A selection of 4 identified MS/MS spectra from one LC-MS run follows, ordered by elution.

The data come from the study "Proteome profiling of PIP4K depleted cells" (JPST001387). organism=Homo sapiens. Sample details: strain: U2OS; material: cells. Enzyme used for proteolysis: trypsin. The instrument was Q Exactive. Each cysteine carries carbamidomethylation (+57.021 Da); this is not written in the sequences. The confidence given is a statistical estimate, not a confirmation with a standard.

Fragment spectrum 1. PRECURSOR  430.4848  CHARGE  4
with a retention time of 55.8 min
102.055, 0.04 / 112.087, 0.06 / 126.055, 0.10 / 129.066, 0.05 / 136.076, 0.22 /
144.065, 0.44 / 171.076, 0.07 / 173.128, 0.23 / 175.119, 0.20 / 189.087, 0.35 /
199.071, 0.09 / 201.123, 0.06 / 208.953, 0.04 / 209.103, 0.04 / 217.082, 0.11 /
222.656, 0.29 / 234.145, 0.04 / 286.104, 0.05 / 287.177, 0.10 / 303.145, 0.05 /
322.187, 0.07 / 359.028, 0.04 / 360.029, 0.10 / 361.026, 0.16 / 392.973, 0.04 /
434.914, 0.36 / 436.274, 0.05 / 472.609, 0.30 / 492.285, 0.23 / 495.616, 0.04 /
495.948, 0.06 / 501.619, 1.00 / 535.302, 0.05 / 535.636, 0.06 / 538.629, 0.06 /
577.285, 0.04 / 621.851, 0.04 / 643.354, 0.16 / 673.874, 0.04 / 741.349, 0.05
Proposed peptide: DTSLYRPALEELRR (99%)
Peak labels: {"102.06": "Imm-E", "112.09": "Imm-R-NH3", "136.08": "Imm-Y", "173.13": "int(SL-CO)", "175.12": "y(1)", "189.09": "a(2)", "199.07": "b(2)-H2O", "201.12": "int(SL)", "217.08": "b(2)", "222.66": "y(3)^2", "286.10": "b(3)-H2O", "287.18": "y(4)^2", "434.91": "y(10)^3", "472.61": "y(11)^3", "492.29": "y(8)^2", "501.62": "y(12)^3", "535.30": "y(13)^3", "535.64": "y(13)^3+i", "643.35": "y(10)-NH3^2"}

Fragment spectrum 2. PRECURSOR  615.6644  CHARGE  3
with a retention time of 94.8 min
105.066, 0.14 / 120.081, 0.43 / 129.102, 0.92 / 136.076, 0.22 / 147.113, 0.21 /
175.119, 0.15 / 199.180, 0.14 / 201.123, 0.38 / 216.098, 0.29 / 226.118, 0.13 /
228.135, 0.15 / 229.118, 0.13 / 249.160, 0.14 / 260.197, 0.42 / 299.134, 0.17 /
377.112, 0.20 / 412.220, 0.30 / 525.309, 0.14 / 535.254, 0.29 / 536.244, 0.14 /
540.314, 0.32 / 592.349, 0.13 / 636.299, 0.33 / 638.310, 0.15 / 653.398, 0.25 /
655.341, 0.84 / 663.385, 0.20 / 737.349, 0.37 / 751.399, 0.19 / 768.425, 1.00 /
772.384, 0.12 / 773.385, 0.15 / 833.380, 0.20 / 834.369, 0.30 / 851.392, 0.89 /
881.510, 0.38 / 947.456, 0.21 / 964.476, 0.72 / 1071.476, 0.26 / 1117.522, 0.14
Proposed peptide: DLKPSNLLLNTTCDLK (85%); else DLKPSNLLINTTCDLK (15%)
The I/L forms fit the peaks equally well.
Peak labels (best match): {"129.10": "y(1)-H2O", "147.11": "y(1)", "201.12": "a(2)", "216.10": "int(NT)", "228.14": "int(NL)", "229.12": "b(2)", "260.20": "y(2)", "299.13": "int(PSN)", "377.11": "int(TCD)", "412.22": "int(PSNL)", "535.25": "y(4)", "636.30": "y(5)", "638.31": "b(6)-NH3", "655.34": "b(6)", "737.35": "y(6)", "751.40": "b(7)-NH3", "768.43": "b(7)", "833.38": "y(7)-H2O", "834.37": "y(7)-NH3", "851.39": "y(7)", "881.51": "b(8)", "947.46": "y(8)-NH3", "964.48": "y(8)"}

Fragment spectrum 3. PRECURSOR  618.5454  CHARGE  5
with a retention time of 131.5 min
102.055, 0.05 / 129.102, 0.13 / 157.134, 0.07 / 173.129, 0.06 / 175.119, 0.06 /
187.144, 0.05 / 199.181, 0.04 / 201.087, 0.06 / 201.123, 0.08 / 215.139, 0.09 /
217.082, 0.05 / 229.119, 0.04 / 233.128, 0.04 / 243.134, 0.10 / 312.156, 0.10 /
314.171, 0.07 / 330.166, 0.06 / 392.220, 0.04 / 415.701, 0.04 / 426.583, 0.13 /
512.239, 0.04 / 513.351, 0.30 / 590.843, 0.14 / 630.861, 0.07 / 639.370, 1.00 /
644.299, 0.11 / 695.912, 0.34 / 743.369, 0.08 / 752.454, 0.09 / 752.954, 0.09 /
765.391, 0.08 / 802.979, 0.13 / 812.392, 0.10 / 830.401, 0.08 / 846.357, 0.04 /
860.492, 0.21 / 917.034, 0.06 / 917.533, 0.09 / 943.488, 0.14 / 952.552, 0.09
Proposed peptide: KEGNASGVSLLEALDTILPPTRPTDKPLR (99%)
Peak labels: {"102.06": "Imm-E", "173.13": "int(SL-CO)", "175.12": "y(1)", "187.14": "int(TI-CO)", "201.09": "int(EA)", "201.12": "int(SL)", "215.14": "int(TI)", "217.08": "int(DT)", "229.12": "int(LD)", "243.13": "int(LE)", "312.16": "int(LDT-H2O)", "314.17": "int(LEA)", "330.17": "int(LDT)", "415.70": "b(9)^2", "426.58": "y(11)^3", "513.35": "y(4)", "590.84": "y(10)^2", "630.86": "y(11)-NH3^2", "639.37": "y(11)^2", "644.30": "b(7)", "695.91": "y(12)^2", "743.37": "b(8)", "752.45": "y(13)^2", "752.95": "y(13)^2+i", "802.98": "y(14)^2", "812.39": "b(9)-H2O", "830.40": "b(9)", "860.49": "y(15)^2", "917.03": "y(16)^2", "917.53": "y(16)^2+i", "943.49": "b(10)", "952.55": "y(17)^2"}

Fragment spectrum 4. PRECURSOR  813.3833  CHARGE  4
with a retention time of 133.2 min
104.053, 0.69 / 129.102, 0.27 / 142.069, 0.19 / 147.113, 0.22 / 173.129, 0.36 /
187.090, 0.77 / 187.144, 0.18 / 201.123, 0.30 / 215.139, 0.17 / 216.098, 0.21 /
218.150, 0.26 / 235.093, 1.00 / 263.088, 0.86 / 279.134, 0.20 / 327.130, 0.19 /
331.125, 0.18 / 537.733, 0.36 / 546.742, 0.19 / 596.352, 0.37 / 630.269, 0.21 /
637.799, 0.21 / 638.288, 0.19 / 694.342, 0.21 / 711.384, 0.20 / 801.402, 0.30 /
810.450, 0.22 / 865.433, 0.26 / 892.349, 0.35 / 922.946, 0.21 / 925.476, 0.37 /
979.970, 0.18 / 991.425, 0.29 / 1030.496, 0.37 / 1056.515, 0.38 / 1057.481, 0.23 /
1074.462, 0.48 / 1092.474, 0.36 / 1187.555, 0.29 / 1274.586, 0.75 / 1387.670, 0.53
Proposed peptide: MMVDKDGDVTVTNDGATILSMMDVDHQIAK (99%)
Peak labels: {"104.05": "Imm-M", "129.10": "y(1)-H2O", "147.11": "y(1)", "187.14": "int(TI-CO)", "201.12": "y(2)-NH3", "215.14": "int(TI)", "216.10": "int(TN)", "218.15": "y(2)", "235.09": "a(2)", "263.09": "b(2)", "331.13": "int(TND)", "537.73": "b(10)-H2O^2", "546.74": "b(10)^2", "596.35": "y(5)", "637.80": "y(11)^2", "638.29": "b(12)-NH3^2", "694.34": "y(12)^2", "711.38": "y(6)", "801.40": "y(14)^2", "810.45": "y(7)", "865.43": "y(16)^2", "892.35": "b(8)", "922.95": "y(17)^2", "925.48": "y(8)", "979.97": "y(18)^2", "991.43": "b(9)", "1030.50": "y(19)^2", "1056.52": "y(9)", "1074.46": "b(10)-H2O", "1092.47": "b(10)", "1187.56": "y(10)", "1274.59": "y(11)", "1387.67": "y(12)"}